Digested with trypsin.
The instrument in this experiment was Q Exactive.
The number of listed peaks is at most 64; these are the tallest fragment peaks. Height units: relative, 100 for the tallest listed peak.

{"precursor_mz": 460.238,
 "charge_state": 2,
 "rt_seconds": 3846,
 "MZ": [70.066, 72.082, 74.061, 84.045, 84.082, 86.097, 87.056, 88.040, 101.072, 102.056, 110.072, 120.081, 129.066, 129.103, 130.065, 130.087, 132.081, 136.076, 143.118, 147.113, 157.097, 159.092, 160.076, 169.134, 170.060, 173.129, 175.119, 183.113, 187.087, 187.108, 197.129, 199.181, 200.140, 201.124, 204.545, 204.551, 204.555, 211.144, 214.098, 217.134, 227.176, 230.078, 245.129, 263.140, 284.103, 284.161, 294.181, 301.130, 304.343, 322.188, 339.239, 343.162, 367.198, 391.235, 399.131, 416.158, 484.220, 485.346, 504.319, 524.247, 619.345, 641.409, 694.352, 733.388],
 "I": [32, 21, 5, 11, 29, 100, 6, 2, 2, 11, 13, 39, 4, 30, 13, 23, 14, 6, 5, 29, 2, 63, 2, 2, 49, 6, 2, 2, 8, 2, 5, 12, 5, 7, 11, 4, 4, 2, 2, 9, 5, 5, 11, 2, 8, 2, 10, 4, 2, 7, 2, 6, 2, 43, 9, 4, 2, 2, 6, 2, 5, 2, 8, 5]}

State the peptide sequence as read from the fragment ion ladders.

Precursor (2+) at m/z 460.238: neutral mass 918.461 Da.

The y-ion series, read from the C-terminus, with a start of 19.018 (water plus a proton):
y1 147.113: +128.095 = K
y2 294.181: +147.068 = F
y3 391.235: +97.054 = P
y4 504.319: +113.084 = L/I
y5 619.345: +115.026 = D
y6 733.388: +114.043 = N
Spacing between the final y ion and MH+: 186.08 = W

b series from the N-terminal end, starting value H+ (1.007):
b2 301.130: +300.123 = tentatively H + Y, or N + W, order unknown
b3 416.158: +115.028 = D

Peptide matched to the spectrum: WNDIPFK, computed mass 918.460 Da. The masses do not tell L from I, so that choice is not read from the ladders.

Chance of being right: 0.99
Ion assignments: 70.066 (imm(P)), 84.082 (imm(K-NH3)), 86.097 (imm(L/I)), 87.056 (imm(N)), 88.040 (imm(D)), 120.081 (imm(F)), 129.103 (y1-H2O), 130.087 (y1-NH3), 147.113 (y1), 159.092 (imm(W)), 211.144 (int(IP)), 217.134 (int(PF-CO)), 230.078 (int(ND)), 245.129 (int(PF)), 284.103 (b2-NH3), 294.181 (y2), 301.130 (b2), 343.162 (int(NDI)), 367.198 (y6^2+), 391.235 (y3), 399.131 (b3-NH3), 416.158 (b3), 504.319 (y4), 619.345 (y5), 733.388 (y6)